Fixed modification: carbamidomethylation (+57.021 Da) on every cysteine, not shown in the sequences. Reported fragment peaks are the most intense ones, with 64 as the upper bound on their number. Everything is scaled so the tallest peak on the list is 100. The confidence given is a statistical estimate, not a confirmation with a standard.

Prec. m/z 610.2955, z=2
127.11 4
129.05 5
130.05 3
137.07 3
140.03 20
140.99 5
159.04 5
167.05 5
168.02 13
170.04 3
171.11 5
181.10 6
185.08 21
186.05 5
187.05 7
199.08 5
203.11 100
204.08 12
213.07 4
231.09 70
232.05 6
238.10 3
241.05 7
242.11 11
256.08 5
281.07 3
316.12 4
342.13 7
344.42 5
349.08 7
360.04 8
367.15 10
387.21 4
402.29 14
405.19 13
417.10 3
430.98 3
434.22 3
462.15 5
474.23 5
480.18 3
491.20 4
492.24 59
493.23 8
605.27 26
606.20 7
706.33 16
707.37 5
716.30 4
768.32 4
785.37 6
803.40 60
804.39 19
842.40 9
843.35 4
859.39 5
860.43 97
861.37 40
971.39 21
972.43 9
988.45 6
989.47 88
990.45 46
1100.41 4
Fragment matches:
185.08  y1 +R[Label:13C(6)15N(4)]
242.11  y2 +G
405.19  y3 +Y
492.24  y4 +S
605.27  y5 +L
706.33  y6 +T
803.40  y7 +P
402.29  y7^2
860.43  y8 +G
989.47  y9 +E
231.09  b2 +TE
360.04  b3 +E
417.10  b4 +G
167.05  y1-H2O
168.02  y1-NH3
387.21  y3-H2O
474.23  y4-H2O
785.37  y7-H2O
842.40  y8-H2O
971.39  y9-H2O
1100.41  y10-H2O
213.07  b2-H2O
342.13  b3-H2O
203.11  a2
493.23  y4 isotope
606.20  y5 isotope
707.37  y6 isotope
804.39  y7 isotope
861.37  y8 isotope
990.45  y9 isotope
Assignment: TEEGPTLSYGR[Label:13C(6)15N(4)]
Estimated probability: 0.99
Next best: none close
Mods: a heavy SILAC label on R11; Theoretical neutral mass: 1218.5756 Da; From protein: Matrin-3 (MATR3, P43243); Residues whose order the peaks leave open: T1-E2

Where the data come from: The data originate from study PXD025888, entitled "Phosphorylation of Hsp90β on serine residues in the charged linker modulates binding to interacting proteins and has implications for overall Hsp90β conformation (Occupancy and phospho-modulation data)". Material from Homo sapiens was analysed. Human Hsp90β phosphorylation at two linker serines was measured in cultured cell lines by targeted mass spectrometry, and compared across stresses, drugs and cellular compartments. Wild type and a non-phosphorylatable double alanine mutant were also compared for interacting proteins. The instrument was Orbitrap Fusion. Fragment masses are of low resolution, good to about 0.5 m/z.